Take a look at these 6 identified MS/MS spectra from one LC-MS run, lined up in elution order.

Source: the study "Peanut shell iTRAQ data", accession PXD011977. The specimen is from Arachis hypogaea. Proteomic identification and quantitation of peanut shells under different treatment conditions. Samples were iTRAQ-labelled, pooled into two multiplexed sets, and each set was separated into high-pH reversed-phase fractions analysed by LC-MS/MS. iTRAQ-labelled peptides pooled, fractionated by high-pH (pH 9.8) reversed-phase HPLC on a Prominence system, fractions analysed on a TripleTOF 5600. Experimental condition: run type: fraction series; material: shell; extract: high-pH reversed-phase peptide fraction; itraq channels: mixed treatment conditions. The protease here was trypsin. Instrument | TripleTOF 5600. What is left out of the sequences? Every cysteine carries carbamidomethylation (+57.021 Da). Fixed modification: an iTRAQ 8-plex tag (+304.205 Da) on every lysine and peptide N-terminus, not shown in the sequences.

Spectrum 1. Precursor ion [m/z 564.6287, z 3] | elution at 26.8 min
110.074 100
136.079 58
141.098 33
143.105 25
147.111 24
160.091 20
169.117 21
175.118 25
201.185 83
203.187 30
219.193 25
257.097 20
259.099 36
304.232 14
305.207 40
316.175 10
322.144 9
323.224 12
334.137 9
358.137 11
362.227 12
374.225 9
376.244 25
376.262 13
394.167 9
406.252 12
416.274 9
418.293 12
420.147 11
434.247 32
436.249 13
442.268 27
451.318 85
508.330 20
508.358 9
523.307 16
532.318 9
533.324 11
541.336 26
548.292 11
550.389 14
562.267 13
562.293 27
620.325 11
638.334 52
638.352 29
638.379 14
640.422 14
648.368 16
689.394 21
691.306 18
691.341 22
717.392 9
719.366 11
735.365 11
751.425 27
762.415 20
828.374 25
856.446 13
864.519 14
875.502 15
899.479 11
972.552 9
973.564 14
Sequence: AFDLLHEGGCLR
How sure: probable
Other possibilities: none
Formula: C67[13C]7H118N21[15N]O21S | Precursor mass error: -7.4 ppm
Ion assignments: 175.12: y1, 376.24: b1, 523.31: b2, 562.27: y5, 620.33: b3-H2O, 638.35: b3, 691.31: y6, 751.43: b4, 828.37: y7, 864.52: b5

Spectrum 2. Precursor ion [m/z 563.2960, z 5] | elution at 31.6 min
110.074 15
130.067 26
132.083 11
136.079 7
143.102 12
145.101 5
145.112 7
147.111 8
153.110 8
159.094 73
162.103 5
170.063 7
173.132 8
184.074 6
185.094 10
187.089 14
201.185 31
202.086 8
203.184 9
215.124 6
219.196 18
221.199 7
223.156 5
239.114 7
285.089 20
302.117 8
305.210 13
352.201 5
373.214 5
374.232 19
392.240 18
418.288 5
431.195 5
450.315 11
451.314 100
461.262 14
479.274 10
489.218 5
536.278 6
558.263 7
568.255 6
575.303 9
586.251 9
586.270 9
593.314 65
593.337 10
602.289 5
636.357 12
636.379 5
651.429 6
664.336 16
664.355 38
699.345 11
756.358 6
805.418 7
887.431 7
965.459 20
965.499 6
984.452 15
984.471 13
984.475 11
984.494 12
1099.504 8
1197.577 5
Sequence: SSNAWDPSYTHIGIDVNSIK
How sure: probable
Other possibilities: none
Formula: C111[13C]14H194N32[15N]2O39 | Precursor mass error: -7.7 ppm | Taxon: Arachis hypogaea
Ion assignments: 136.08: Imm-Y, 159.09: Imm-W, 239.11: int. TH, 305.21: tag ion, 374.23: y4-H2O 2+, 392.24: b1, 451.31: y1, 461.26: b2-H2O, 479.27: b2, 575.30: b3-H2O, 593.31: b3, 636.36: a4, 651.43: y3, 664.36: b4, 699.35: int. PSYTHI, 965.46: b6

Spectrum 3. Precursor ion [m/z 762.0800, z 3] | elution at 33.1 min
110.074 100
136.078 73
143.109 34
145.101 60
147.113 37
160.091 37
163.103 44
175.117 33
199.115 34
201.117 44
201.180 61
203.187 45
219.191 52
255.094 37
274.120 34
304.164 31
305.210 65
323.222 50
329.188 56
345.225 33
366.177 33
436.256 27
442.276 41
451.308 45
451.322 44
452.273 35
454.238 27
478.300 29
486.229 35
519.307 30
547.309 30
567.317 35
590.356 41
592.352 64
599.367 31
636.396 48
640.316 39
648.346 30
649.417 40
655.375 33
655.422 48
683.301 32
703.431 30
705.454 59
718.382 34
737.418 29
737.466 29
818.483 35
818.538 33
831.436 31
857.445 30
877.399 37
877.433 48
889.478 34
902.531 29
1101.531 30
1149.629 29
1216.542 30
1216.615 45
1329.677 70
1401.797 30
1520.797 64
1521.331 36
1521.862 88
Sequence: SSLLLHIDGTSPVAEDIGR
How sure: probable
Other possibilities: none
Formula: C92[13C]7H166N27[15N]O33 | Precursor mass error: -8.6 ppm | Taxon: Arachis hypogaea
Ion assignments: 110.07: Imm-H, 175.12: y1, 345.23: y3, 478.30: b6 2+, 592.35: b3, 705.45: b4, 818.54: b5, 1329.68: y13

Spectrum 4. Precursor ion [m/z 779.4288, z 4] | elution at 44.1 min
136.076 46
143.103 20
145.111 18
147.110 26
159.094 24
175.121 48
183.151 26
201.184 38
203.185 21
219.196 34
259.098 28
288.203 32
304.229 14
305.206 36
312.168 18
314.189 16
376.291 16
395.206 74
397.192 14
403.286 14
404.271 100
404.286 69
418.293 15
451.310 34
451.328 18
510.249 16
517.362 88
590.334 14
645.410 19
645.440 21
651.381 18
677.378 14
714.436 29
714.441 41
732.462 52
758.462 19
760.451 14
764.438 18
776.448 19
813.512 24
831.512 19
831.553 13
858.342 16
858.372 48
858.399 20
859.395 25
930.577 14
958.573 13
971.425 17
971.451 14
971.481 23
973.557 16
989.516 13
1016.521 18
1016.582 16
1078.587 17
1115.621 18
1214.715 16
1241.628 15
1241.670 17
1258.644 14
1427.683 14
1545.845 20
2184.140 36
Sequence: VLQSVVPIKDEEVVLGQYDGYR
How sure: secure
Other possibilities: none
Formula: C127[13C]14H228N34[15N]2O42 | Precursor mass error: -11.6 ppm | Taxon: Arachis hypogaea
Ion assignments: 136.08: Imm-Y, 175.12: y1, 376.29: a1, 395.21: y3, 404.29: b1, 517.36: b2, 677.38: int. KDE, 714.44: b4-H2O, 732.46: b4, 813.51: b5-H2O, 831.51: b5, 858.37: y7, 930.58: b6, 971.45: y8, 973.56: b12 2+, 1427.68: y12

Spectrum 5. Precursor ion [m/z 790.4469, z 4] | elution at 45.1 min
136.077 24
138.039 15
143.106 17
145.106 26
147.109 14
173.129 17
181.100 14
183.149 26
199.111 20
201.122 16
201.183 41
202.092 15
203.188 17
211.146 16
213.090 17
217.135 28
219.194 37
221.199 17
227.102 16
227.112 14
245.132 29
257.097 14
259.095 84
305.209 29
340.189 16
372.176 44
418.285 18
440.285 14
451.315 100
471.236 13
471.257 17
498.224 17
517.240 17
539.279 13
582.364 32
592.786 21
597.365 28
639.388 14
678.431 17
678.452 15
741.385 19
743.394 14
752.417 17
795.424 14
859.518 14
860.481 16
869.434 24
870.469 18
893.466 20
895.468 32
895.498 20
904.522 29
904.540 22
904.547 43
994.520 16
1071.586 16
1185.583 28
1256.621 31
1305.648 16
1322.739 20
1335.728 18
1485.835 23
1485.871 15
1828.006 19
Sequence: EIKVDEYITQSLNLPEINK
How sure: probable
Other possibilities: none
Formula: C121[13C]21H236N33[15N]3O43 | Precursor mass error: -13.2 ppm | Taxon: Arachis hypogaea
Ion assignments: 136.08: Imm-Y, 305.21: tag ion, 451.32: y1, 597.37: b5 2+, 678.45: y3, 904.54: y5, 1071.59: b13 2+, 1485.84: b7, 1828.01: b10

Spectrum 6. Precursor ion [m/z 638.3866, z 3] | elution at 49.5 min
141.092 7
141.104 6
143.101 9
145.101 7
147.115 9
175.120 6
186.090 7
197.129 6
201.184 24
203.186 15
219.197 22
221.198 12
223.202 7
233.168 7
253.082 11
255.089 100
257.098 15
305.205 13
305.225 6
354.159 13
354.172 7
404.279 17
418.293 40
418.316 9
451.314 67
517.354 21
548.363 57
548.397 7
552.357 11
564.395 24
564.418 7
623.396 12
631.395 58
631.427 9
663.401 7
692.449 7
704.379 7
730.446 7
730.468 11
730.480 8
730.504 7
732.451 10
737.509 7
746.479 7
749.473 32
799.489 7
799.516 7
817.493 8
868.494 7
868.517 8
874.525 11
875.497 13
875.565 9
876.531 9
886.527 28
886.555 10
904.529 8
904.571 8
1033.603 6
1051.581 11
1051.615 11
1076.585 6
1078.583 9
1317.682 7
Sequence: IVNVSSFLGQLK
How sure: secure
Other possibilities: none
Formula: C74[13C]14H149N21[15N]2O23 | Precursor mass error: -11.9 ppm | Taxon: Arachis hypogaea
Ion assignments: 418.29: b1, 451.31: y1, 517.35: b2, 564.40: y2, 631.40: b3, 692.45: y3, 730.47: b4, 732.45: y4-NH3, 749.47: y4, 799.49: b5-H2O, 817.49: b5, 876.53: a6, 886.53: b6-H2O, 904.53: b6